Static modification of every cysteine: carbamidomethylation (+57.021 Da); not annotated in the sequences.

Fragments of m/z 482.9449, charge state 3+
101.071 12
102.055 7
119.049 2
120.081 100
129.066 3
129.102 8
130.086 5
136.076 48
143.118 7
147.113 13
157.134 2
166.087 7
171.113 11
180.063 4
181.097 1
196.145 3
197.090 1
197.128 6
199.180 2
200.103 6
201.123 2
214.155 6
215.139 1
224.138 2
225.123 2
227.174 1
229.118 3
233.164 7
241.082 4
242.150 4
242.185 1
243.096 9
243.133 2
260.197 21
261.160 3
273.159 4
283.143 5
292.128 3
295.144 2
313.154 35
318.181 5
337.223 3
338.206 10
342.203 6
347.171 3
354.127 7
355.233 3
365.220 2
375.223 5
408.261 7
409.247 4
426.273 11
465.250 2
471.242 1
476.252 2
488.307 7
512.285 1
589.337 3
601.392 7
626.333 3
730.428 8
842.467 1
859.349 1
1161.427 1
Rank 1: QILAYQELLDIK (confident)
PTMs: none
Calculated mass: 1445.8130 Da
Explained intensity: 44%
Cleavages seen: 10 of 11
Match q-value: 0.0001
Precursor neutral mass: 1445.813 Da
Peaks accounted for:
  101.071 a(1)+
  102.055 immonium E
  129.102 y(1)-H2O+
  130.086 y(1)-NH3+
  136.076 immonium Y
  147.113 y(1)+
  214.155 a(2)+
  224.138 b(2)-H2O+
  225.123 b(2)-NH3+
  242.150 b(2)+
  242.185 y(2)-H2O+
  260.197 y(2)+
  337.223 b(3)-H2O+
  338.206 b(3)-NH3+
  342.203 internal LLD
  355.233 b(3)+
  375.223 y(3)+
  408.261 b(4)-H2O+
  409.247 b(4)-NH3+
  426.273 b(4)+
  471.242 internal ELLD
  476.252 internal LAYQ
  488.307 y(4)+
  589.337 b(5)+
  601.392 y(5)+
  730.428 y(6)+

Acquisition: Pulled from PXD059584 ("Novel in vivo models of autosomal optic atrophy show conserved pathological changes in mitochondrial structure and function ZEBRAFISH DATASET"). The sample comes from Danio rerio. The sample: material: larval heads. Digestion enzyme: trypsin. Measured on Q Exactive. Multiply charged fragments may be listed at their singly charged m/z, since the data were charge-deconvoluted.